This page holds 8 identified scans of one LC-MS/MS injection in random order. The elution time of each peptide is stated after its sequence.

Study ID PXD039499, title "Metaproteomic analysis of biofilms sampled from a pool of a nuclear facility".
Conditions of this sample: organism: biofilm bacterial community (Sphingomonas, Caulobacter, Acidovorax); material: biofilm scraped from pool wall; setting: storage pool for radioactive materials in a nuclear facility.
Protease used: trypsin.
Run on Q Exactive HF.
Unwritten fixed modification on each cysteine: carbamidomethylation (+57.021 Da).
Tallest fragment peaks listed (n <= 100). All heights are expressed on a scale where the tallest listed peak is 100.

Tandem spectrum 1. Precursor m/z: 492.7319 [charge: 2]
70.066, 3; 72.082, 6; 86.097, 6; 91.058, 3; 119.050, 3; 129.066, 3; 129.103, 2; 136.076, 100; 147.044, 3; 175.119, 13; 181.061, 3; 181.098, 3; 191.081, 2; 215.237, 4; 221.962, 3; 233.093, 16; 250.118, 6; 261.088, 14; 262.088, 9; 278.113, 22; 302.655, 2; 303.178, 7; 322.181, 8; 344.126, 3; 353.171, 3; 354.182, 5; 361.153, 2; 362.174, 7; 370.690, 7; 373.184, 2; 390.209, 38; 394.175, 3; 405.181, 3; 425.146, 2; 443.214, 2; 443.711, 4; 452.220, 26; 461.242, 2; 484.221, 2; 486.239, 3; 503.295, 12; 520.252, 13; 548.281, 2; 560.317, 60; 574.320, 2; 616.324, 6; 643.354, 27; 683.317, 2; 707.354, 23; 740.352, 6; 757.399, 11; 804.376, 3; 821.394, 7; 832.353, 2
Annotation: 86.097 L/I immonium, 136.076 Y immonium, 175.119 y_1, 250.118 a_2, 261.088 b_2-NH3, 262.088 internal-NM[Oxidation], 278.113 b_2, 303.178 y_2, 322.181 y_6-CH4SO^2, 354.182 y_6^2, 361.153 b_3-CH4SO, 373.184 y_3-NH3, 390.209 y_3, 405.181 internal-M[Oxidation]GLS, 425.146 b_3, 484.221 parent-NH3^2, 503.295 y_4, 560.317 y_5, 643.354 y_6-CH4SO, 707.354 y_6, 757.399 y_7-CH4SO, 804.376 y_7-NH3, 821.394 y_7
Best hit: YNM[Oxidation]GLSQR 99%
RT (min): 13.8

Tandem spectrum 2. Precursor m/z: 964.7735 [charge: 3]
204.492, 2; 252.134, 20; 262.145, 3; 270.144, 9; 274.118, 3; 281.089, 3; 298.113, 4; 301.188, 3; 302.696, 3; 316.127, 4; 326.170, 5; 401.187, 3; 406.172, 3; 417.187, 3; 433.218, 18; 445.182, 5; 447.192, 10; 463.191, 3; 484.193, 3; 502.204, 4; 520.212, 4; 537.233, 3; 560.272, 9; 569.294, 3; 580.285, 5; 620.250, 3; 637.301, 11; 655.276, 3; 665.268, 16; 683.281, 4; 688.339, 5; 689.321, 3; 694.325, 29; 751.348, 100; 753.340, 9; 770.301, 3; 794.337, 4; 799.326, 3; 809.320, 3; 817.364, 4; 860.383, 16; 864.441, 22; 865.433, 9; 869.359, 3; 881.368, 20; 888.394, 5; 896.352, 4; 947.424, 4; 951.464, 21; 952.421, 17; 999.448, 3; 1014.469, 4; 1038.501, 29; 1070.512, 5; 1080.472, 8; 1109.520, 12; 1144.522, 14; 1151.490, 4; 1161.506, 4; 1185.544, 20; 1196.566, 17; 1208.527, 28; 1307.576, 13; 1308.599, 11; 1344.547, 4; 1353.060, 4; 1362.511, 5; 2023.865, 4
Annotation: 252.134 internal-PAT-H2O, 262.145 y_2, 270.144 internal-PAT, 326.170 internal-DPL, 401.187 internal-PATM, 447.192 b_4, 520.212 y_4-NH3, 537.233 y_4, 560.272 b_5, 688.339 b_6, 794.337 y_6, 817.364 y_7-CH4SO, 860.383 b_8, 881.368 y_7, 952.421 y_8, 1070.512 b_10, 1080.472 y_9, 1144.522 y_11-CH4SO, 1151.490 y_10, 1185.544 b_11, 1208.527 y_11, 1307.576 y_12
Best hit: VEAM[Oxidation]IQGDPLDPATMVGAQASQEQM[Oxidation]DK 99%
RT (min): 52.6

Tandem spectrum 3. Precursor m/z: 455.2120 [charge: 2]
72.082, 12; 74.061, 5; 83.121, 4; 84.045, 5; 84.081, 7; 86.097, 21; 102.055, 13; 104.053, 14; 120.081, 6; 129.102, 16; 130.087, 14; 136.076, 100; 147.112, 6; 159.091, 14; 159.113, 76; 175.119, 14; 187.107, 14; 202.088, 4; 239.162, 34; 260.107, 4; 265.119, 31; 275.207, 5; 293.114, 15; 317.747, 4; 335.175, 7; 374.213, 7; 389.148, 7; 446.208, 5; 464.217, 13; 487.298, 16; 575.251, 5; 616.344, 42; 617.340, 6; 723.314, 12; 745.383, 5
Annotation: 72.082 V immonium, 84.045 E-H2O immonium, 84.081 K-NH3 immonium, 102.055 E immonium, 104.053 M immonium, 129.102 y_1-H2O, 130.087 y_1-NH3, 147.112 y_1, 159.113 a_2, 187.107 b_2, 335.175 y_3, 389.148 internal-MQE, 446.208 b_4, 464.217 y_4, 575.251 b_5, 723.314 y_6
Best hit: SVMQEMGK 95%
RT (min): 21.4

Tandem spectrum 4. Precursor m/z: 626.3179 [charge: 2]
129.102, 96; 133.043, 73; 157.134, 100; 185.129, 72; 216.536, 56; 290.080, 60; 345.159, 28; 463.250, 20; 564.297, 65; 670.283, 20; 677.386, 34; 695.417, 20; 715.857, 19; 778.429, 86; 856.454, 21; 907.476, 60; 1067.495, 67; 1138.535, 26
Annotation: 129.102 y_1-H2O, 133.043 C(cam) immonium, 157.134 a_2, 185.129 b_2, 290.080 internal-CE, 345.159 b_3, 463.250 y_4, 564.297 y_5, 677.386 y_6, 778.429 y_7, 907.476 y_8, 1067.495 y_9, 1138.535 y_10
Best hit: IACETLTTTNK 99%
RT (min): 21.0

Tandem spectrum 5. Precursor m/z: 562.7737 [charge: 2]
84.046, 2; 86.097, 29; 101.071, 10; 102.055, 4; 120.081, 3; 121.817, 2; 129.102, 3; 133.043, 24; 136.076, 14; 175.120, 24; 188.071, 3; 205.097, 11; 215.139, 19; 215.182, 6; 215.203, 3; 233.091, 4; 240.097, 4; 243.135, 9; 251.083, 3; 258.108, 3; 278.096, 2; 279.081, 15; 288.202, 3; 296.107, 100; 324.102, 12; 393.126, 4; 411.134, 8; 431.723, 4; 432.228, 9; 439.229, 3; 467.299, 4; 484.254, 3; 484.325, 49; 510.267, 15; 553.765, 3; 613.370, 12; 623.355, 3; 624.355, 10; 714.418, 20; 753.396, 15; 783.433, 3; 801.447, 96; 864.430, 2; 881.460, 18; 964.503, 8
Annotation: 84.046 E-H2O immonium, 86.097 L/I immonium, 102.055 E immonium, 133.043 a_1, 136.076 Y immonium, 175.120 y_1, 288.202 y_2, 296.107 a_2, 324.102 b_2, 393.126 b_3-H2O, 411.134 b_3, 467.299 y_4-NH3, 484.325 y_4, 553.765 parent-H2O^2, 613.370 y_5, 714.418 y_6, 783.433 y_7-H2O, 801.447 y_7, 964.503 y_8
Best hit: CYSTEPVLR 99%
RT (min): 28.0

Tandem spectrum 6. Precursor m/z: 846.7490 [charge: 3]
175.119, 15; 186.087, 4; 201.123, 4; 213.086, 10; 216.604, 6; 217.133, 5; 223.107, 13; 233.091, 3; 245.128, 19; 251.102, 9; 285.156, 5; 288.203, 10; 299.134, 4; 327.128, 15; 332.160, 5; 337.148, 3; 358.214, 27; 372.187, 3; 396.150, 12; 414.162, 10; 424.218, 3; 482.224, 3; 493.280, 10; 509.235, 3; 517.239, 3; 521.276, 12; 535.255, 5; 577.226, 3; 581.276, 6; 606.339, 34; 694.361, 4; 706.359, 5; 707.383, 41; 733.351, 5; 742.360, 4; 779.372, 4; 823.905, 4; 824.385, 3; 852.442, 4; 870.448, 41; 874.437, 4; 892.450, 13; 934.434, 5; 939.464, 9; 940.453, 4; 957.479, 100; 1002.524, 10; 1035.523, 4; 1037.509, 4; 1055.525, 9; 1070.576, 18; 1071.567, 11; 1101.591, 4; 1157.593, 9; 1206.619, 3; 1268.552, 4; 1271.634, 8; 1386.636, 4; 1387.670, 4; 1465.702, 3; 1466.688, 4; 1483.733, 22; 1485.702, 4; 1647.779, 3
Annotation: 175.119 y_1, 186.087 internal-GQ, 201.123 internal-SL, 213.086 internal-PD, 217.133 internal-PF-CO, 223.107 a_2, 233.091 b_2-H2O, 245.128 internal-PF, 251.102 b_2, 285.156 internal-VGQ, 288.203 y_2, 327.128 internal-PDN, 332.160 b_3-H2O, 358.214 internal-PFL, 372.187 internal-SVGQ, 414.162 internal-PDNS, 517.239 b_5-H2O, 521.276 internal-PFLY, 535.255 b_5, 606.339 y_5, 707.383 y_6, 733.351 y_13-H2O^2, 742.360 y_13^2, 779.372 b_7, 823.905 y_14^2, 852.442 y_7-H2O, 870.448 y_7, 874.437 b_8-H2O, 892.450 b_8, 939.464 y_8-H2O, 940.453 y_8-NH3, 957.479 y_8, 1037.509 b_9-H2O, 1055.525 b_9, 1070.576 y_9, 1157.593 y_10, 1271.634 y_11, 1465.702 y_13-H2O, 1466.688 y_13-NH3, 1483.733 y_13
Best hit: YSVGQPFLYPDNSLSYTGNFLR 99%
RT (min): 59.2

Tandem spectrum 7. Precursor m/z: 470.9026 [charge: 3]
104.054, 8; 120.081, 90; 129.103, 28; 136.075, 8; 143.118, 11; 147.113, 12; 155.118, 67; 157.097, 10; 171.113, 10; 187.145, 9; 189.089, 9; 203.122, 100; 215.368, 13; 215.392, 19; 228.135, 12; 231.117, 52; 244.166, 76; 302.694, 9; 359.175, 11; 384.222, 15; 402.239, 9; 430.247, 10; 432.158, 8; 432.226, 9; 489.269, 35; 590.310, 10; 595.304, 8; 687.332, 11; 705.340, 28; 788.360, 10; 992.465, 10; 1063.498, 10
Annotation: 104.054 M immonium, 120.081 F immonium, 129.103 y_1-H2O, 143.118 internal-VA-CO, 147.113 y_1, 171.113 internal-VA, 189.089 internal-TS, 203.122 a_2, 228.135 internal-VAG, 231.117 b_2, 244.166 y_2, 359.175 internal-MVAG, 384.222 y_4-H2O, 402.239 y_4, 489.269 y_5, 590.310 y_6, 687.332 y_7-H2O, 705.340 y_7, 992.465 y_10-H2O, 1063.498 y_11-H2O
Best hit: VMVAGFTDTSGTPK 99%
RT (min): 37.7

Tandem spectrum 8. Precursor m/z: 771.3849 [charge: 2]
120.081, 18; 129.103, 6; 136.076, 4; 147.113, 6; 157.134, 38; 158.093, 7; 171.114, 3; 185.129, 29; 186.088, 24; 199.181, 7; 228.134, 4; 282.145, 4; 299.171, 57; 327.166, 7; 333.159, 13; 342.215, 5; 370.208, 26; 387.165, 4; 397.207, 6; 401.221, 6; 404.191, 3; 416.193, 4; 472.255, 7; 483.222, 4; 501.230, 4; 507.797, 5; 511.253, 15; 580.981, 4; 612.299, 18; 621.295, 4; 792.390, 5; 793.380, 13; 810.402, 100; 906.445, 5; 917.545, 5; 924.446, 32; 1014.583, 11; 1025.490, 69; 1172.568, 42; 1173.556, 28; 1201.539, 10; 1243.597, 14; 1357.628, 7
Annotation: 120.081 F immonium, 129.103 y_1-H2O, 136.076 Y immonium, 147.113 y_1, 157.134 a_2, 158.093 internal-NA-CO, 185.129 b_2, 186.088 internal-NA, 228.134 internal-LN, 282.145 b_3-NH3, 299.171 b_3, 333.159 internal-NAF, 342.215 a_4, 370.208 b_4, 397.207 y_3, 501.230 internal-PTTNS, 511.253 y_4, 612.299 y_5, 792.390 y_7-H2O, 793.380 y_7-NH3, 810.402 y_7, 924.446 y_8, 1025.490 y_9, 1172.568 y_10, 1243.597 y_11, 1357.628 y_12
Best hit: ALNAFTNPTTNSYK 99%
RT (min): 36.2